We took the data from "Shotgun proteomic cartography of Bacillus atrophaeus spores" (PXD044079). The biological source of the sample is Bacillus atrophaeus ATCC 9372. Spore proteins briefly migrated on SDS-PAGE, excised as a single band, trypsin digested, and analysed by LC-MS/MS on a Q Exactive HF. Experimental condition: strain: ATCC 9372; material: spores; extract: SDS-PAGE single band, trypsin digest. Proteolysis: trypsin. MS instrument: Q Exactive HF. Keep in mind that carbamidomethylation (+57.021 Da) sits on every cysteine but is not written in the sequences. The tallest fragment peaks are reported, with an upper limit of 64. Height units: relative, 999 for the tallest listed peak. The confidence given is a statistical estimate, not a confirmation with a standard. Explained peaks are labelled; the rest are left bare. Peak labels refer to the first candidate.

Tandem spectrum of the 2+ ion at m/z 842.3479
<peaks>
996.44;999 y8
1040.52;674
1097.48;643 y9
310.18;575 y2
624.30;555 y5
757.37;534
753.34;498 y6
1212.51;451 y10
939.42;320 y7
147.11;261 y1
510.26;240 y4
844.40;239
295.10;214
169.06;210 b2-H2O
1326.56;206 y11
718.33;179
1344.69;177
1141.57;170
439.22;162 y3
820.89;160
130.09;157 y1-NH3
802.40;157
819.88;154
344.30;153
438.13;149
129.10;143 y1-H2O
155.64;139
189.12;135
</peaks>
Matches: {"EGGNNDTGWENAEYK": "confident"}
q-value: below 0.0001 | Protein match: Oligopeptide ABC transporter (Binding lipoprotein) (BATR1942_03350, A0ABM5LUU7) | Position in protein: 464-478 | Protein's organism: Bacillus atrophaeus | Neutral mass: 1682.681 Da | Stretches of unproven order: E1-N4
Probably co-isolated: VLNTNTPVSPPASEEK [z=2] - y7 = 757.37, y8 = 844.40, y10 = 1040.52, y11 = 1141.57